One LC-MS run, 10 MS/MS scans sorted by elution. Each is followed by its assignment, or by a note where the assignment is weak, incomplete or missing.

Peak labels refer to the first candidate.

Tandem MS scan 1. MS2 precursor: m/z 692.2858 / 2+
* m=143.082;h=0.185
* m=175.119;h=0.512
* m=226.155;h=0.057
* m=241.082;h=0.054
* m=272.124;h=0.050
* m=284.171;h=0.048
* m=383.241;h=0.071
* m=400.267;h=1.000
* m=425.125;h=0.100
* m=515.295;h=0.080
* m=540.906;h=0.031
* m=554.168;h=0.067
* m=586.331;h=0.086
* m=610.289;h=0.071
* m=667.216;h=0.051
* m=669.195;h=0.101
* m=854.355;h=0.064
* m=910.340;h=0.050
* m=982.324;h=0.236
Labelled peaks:
175.119	y1 +R
400.267	y3 +PK
515.295	y4 +D
586.331	y5 +A
143.082	b2 +AA
272.124	b3 +E
425.125	b4 +E(+23.96)
554.168	b5 +E
669.195	b6 +D
383.241	y3-NH3
226.155	int. PK
Putative IDs:
- AAEEEDEADPKR and an aluminium ion in place of three protons (+23.958 Da), position not fixed by the fragments (prob. 90%)
Neutral mass: 1382.557 Da

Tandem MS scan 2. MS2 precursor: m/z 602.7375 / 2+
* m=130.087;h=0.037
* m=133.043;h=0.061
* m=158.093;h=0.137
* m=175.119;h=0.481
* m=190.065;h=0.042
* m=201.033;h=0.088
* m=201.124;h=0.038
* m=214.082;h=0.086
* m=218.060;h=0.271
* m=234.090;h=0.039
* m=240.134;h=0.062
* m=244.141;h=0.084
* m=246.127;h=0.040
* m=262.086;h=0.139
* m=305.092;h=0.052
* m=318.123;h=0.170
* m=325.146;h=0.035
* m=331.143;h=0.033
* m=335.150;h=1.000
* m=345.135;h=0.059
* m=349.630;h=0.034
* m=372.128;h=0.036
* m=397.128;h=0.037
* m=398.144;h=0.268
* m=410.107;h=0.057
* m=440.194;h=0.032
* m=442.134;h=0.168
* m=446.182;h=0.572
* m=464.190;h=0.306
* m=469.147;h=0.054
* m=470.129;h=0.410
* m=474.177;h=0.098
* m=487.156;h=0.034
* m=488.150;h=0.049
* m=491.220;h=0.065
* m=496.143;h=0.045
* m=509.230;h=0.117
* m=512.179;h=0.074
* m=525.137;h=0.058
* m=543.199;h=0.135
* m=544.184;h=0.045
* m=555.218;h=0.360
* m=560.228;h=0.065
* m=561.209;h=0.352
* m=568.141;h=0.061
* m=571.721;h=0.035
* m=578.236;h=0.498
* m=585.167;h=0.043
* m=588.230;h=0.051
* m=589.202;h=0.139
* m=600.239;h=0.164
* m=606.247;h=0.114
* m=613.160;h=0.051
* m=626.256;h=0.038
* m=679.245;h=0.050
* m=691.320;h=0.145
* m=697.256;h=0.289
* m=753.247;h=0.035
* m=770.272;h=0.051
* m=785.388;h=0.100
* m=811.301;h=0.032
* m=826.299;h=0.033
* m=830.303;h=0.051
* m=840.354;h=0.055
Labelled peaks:
175.119	y1 +R
335.150	y2 +C(+57.02)
464.190	y3 +E
578.236	y4 +N
691.320	y5 +I
830.303	y6 +D(+23.96)
262.086	b2 +TC(+57.02)
158.093	y1-NH3
318.123	y2-NH3
446.182	y3-H2O
560.228	y4-H2O
561.209	y4-NH3
496.143	b4-H2O
234.090	a2
133.043	imm(C(cam))
Putative IDs:
- TC(+57.02)IDINEC(+57.02)R with an aluminium ion in place of three protons (+23.958 Da) (unlocalised) (prob. 90%)
Neutral mass: 1203.460 Da

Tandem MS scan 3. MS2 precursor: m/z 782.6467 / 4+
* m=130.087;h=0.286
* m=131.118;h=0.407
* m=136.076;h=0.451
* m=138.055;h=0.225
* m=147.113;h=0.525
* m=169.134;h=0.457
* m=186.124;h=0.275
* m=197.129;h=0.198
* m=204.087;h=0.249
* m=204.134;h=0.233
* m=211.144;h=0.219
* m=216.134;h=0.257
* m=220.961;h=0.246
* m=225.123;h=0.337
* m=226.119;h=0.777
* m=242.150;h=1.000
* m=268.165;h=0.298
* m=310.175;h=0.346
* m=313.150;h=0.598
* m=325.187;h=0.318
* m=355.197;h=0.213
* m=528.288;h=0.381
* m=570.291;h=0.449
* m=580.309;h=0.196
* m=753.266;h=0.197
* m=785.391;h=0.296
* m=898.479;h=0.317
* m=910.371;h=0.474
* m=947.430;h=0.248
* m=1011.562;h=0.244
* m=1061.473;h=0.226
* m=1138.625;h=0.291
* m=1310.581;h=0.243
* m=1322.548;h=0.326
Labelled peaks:
147.113	y1 +K
204.134	y2 +G
910.371	y8
1310.581	y12
528.288	b4
785.391	b6 +QQ(+0.98)
898.479	b7 +I
1011.562	b8 +I
130.087	y1-NH3
186.124	y2-H2O
268.165	int. PVA
313.150	int. PQS
355.197	int. SPVA
580.309	int. PQSPVA
136.076	imm(Y)
Putative IDs:
- KRQDQQ(+0.98)IIQPQSPVAVGQSKPGC(+57.02)YDNGK (prob. 40%)
- KRQDQ(+0.98)QIIQPQSPVAVGQSKPGC(+57.02)YDNGK (prob. 35%)
- KRQ(+0.98)DQQIIQPQSPVAVGQSKPGC(+57.02)YDNGK (prob. 5%)
The fragments leave the site open.
Neutral mass: 3126.558 Da

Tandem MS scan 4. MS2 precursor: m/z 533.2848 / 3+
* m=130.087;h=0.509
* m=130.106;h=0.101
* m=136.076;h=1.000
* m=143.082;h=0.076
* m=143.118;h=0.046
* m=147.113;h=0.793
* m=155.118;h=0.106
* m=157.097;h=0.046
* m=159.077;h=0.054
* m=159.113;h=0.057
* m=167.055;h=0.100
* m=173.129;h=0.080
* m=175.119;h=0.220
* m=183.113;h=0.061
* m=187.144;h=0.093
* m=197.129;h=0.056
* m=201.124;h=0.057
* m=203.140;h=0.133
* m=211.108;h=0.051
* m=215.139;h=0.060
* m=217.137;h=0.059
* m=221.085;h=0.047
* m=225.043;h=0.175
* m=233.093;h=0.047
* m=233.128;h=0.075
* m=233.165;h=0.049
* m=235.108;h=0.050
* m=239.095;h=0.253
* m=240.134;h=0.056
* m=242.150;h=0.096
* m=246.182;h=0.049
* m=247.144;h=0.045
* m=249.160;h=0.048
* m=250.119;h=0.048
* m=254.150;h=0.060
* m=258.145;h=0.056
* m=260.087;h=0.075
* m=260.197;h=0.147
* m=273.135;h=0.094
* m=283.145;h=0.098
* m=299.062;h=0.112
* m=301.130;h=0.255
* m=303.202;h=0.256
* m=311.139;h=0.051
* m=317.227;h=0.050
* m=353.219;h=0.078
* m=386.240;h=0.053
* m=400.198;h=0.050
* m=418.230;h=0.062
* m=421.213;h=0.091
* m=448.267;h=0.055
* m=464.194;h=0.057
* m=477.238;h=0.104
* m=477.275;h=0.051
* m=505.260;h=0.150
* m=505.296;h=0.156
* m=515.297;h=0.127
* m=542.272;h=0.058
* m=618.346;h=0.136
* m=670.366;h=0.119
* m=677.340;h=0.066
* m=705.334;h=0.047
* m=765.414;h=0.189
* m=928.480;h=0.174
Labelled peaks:
147.113	y1 +K
246.182	y2 +V
303.202	y3 +G
418.230	y4 +D
505.260	y5 +S
618.346	y6 +I
765.414	y7 +F
928.480	y8 +Y
670.366	b6
130.087	y1-NH3
183.113	b2-NH3
254.150	b3-NH3
353.219	b4-NH3
515.297	b5-H2O
143.082	int. AA
157.097	int. GV
173.129	int. IS-CO
201.124	int. IS
242.150	int. AAV
260.087	int. SDG
273.135	int. YH-CO
283.145	int. YF-CO
301.130	int. YH
311.139	int. YF
400.198	int. VYH
464.194	int. YHY
136.076	imm(Y)
Putative IDs:
- KAAVYHYFISDGVK (prob. 99%)
Chemical formula: C76H112N18O20; Matched intensity: 61%; Cleavages seen: 8 of 13; Neutral mass: 1596.833 Da

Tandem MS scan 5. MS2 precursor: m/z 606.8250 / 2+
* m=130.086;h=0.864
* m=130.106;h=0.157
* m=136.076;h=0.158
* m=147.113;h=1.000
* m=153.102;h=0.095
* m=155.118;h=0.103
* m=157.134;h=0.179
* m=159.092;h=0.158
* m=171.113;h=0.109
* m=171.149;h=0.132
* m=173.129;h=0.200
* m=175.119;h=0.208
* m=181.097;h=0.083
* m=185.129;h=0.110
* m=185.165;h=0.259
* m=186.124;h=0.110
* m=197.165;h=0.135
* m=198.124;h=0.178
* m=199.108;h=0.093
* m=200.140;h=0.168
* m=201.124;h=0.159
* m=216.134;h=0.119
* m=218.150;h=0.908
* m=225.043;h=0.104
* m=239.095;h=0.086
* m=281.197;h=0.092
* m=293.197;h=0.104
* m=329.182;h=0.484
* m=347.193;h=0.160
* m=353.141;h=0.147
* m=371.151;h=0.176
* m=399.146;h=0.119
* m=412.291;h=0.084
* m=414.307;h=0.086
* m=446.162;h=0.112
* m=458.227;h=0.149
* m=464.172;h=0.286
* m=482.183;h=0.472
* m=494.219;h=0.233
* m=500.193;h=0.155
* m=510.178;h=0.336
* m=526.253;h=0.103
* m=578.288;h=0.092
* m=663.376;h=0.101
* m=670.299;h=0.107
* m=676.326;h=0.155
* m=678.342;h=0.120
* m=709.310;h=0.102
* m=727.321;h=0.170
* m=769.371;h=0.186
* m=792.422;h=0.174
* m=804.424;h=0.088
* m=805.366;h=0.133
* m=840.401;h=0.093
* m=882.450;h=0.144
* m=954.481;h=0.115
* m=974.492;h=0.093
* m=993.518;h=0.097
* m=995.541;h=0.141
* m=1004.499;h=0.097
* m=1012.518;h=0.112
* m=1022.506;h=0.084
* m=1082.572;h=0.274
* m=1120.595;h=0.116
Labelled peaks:
147.113	y1 +K
218.150	y2 +A
371.151	y3 +E(+23.96)
500.193	y4 +E
216.134	b2 +KS
130.086	y1-NH3
200.140	y2-H2O
201.124	y2-NH3
353.141	y3-H2O
482.183	y4-H2O
198.124	b2-H2O
199.108	b2-NH3
Putative IDs:
- KSLLGTLEEAK with an aluminium ion in place of three protons (+23.958 Da); the site is not settled (prob. 90%)
Neutral mass: 1211.635 Da

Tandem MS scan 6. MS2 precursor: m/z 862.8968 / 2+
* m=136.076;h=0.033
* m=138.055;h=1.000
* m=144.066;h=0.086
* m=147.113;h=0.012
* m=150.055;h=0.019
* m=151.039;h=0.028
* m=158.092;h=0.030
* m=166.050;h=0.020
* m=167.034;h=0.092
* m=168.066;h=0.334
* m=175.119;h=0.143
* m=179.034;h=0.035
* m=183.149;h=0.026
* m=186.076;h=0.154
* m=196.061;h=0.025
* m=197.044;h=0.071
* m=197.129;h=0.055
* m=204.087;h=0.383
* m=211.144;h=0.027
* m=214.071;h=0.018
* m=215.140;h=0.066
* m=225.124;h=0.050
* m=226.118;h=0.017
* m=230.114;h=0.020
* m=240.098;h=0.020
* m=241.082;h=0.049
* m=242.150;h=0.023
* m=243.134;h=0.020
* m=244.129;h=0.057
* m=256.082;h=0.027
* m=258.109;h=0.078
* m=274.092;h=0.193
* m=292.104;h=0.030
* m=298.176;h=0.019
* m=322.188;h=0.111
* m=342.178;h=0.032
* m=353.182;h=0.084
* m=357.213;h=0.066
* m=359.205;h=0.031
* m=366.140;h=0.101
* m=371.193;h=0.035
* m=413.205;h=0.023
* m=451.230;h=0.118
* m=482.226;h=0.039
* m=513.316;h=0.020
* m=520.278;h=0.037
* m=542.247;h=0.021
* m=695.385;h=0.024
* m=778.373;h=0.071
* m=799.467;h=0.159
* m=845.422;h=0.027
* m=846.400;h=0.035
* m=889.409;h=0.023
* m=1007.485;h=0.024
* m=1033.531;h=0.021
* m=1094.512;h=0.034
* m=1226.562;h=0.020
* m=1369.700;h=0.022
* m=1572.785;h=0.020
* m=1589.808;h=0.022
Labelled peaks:
147.113	y1 +K
244.129	y2 +N(-17.03)
357.213	y3 +I
520.278	y4 +Y
778.373	y7 +GSN
1007.485	y9 +TQ
1094.512	y10 +S
243.134	b2 +EL
371.193	b3 +Q
226.118	y2-H2O
889.409	y8-NH3
225.124	b2-H2O
353.182	b3-H2O
482.226	b4-H2O
215.140	a2
136.076	imm(Y)
Putative IDs:
- ELQEMSTQGSNYIN(-17.03)K (prob. 40%)
Neutral mass: 1723.779 Da

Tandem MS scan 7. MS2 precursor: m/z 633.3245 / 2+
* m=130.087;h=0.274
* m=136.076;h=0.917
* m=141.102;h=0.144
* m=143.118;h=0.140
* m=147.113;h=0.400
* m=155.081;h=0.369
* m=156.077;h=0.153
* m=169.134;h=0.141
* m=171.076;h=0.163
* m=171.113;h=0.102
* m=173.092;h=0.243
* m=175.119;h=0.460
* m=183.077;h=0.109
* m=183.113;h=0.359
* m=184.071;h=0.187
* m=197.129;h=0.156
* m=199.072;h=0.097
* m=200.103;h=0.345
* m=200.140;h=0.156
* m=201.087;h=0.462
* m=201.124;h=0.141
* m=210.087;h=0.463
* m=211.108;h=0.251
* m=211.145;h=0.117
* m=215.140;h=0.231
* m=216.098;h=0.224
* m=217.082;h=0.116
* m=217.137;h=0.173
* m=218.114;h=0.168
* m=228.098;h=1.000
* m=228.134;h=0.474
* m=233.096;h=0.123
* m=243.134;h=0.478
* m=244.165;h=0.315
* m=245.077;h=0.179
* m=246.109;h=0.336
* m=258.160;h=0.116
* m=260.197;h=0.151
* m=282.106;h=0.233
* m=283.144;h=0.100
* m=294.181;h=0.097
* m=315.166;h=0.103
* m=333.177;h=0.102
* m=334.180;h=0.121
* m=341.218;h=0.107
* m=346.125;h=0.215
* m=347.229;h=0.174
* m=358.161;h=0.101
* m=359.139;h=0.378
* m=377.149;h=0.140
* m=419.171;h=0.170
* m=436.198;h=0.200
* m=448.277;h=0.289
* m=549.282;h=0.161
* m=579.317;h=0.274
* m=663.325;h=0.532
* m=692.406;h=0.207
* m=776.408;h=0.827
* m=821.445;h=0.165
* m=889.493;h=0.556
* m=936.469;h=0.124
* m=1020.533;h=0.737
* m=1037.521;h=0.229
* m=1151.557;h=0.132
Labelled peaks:
175.119	y1 +R
436.198	y3 +C(+57.02)T
549.282	y4 +L
663.325	y5 +N
776.408	y6 +L
889.493	y7 +I
1020.533	y8 +M
246.109	b2 +(+57.02)-ST
377.149	b3 +M
419.171	y3-NH3
228.098	b2-H2O
359.139	b3-H2O
218.114	a2
341.218	int. ILN
Putative IDs:
- (+57.02)-STMILNLC(+57.02)TR (prob. 70%)
Neutral mass: 1264.634 Da

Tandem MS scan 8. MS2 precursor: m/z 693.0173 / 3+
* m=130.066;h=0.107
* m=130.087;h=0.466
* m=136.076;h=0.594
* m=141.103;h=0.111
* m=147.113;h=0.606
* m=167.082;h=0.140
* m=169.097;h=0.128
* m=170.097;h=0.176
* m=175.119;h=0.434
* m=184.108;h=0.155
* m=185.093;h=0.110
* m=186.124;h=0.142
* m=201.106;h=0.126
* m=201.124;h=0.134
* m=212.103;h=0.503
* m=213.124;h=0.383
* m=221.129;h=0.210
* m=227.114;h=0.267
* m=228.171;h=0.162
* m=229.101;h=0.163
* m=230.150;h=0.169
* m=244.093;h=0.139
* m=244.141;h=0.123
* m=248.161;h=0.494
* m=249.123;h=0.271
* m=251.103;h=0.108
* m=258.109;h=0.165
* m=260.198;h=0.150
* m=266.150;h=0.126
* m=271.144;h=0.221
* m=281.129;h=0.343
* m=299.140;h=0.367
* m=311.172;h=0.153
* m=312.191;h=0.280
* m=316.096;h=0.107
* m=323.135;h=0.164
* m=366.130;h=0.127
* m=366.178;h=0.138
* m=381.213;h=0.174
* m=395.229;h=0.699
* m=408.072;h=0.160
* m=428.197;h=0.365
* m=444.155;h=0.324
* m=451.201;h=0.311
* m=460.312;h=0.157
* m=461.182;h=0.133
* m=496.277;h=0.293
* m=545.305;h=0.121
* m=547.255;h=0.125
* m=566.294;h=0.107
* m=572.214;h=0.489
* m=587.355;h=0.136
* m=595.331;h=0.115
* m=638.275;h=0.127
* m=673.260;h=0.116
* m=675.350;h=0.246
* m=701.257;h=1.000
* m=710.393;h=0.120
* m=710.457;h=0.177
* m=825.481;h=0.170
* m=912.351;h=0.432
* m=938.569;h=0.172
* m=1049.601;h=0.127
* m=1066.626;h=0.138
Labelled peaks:
147.113	y1 +K
260.198	y2 +L
460.312	y4 +SL
710.457	y6 +HL
825.481	y7 +D
938.569	y8 +L
1066.626	y9 +Q
316.096	b3 +M(+15.99)D(-18.01)A
444.155	b4 +Q
572.214	b5 +Q
701.257	b6 +E
912.351	b8 +PN
130.087	y1-NH3
1049.601	y9-NH3
673.260	a6
311.172	int. PNV
366.178	int. LDH
Putative IDs:
- M(+15.99)D(-18.01)AQQEPNVQLDHLSLLK (prob. 85%)
Chemical formula: C89H145N25O30S; Matched intensity: 32%; Cleavages seen: 12 of 17; Neutral mass: 2076.030 Da

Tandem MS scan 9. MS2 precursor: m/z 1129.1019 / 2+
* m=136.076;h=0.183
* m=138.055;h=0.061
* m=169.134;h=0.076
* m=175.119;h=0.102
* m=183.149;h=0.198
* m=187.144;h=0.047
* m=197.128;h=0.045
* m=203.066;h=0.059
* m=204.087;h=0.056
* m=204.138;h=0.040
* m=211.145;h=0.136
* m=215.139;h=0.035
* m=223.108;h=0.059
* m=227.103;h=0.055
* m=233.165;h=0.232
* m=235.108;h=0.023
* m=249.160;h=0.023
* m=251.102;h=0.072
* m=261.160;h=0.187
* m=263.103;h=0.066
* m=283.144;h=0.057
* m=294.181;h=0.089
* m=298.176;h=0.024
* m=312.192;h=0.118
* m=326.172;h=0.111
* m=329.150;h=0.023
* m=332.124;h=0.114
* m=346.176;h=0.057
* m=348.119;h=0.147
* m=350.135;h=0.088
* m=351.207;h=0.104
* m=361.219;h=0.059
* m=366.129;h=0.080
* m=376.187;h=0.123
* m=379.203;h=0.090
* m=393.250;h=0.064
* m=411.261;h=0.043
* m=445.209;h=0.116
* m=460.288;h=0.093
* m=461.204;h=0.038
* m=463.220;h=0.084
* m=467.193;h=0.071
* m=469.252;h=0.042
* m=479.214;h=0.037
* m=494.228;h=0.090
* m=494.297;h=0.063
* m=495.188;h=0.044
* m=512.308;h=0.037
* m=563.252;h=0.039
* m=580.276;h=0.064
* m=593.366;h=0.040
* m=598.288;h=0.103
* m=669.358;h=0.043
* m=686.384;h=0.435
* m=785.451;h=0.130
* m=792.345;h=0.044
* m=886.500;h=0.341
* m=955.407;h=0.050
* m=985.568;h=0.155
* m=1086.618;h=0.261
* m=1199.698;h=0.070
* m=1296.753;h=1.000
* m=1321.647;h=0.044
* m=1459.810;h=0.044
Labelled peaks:
175.119	y1 +R
211.145	b2 +LP
298.176	b3 +S
411.261	b4 +L
393.250	b4-H2O
183.149	a2
136.076	imm(Y)
Putative IDs:
- LPSLEEYEPRGPGRPLYQR (prob. 80%)
Neutral mass: 2256.189 Da

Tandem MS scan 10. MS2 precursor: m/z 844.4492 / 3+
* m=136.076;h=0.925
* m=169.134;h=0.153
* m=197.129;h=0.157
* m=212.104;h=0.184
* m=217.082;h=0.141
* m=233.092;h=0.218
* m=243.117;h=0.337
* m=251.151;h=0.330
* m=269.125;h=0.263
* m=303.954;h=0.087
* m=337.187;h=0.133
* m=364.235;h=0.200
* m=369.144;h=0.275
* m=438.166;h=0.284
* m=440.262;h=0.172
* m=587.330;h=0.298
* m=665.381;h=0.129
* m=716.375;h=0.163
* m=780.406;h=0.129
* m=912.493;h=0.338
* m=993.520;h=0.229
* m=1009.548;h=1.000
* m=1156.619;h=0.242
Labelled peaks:
440.262	y4
587.330	y5 +F
716.375	y6 +E
912.493	y8 +PV
1009.548	y9 +P
1156.619	y10 +F
251.151	b2 +LH
364.235	b3 +L
665.381	b6 +MGI
780.406	b7 +D
993.520	b9 +VN
169.134	int. PV-CO
197.129	int. PV
212.104	int. NP
269.125	int. PNG
Putative IDs:
- LHLMGIDVNPNGLFPPVEFPAPR via the M+1 peak (prob. 95%)
Chemical formula: C118H180N30O30S; Matched intensity: 62%; Cleavages seen: 11 of 22; Neutral mass: 2530.326 Da (M+1 peak)

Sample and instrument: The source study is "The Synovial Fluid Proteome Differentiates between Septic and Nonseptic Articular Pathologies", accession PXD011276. Sample from Equus caballus. Sample details: material: synovial fluid; health: healthy; collection: post mortem, abattoir; extract: ProteoMiner low-abundance protein enrichment, on-bead tryptic digest. Digestion enzyme: trypsin. Instrument: Q Exactive.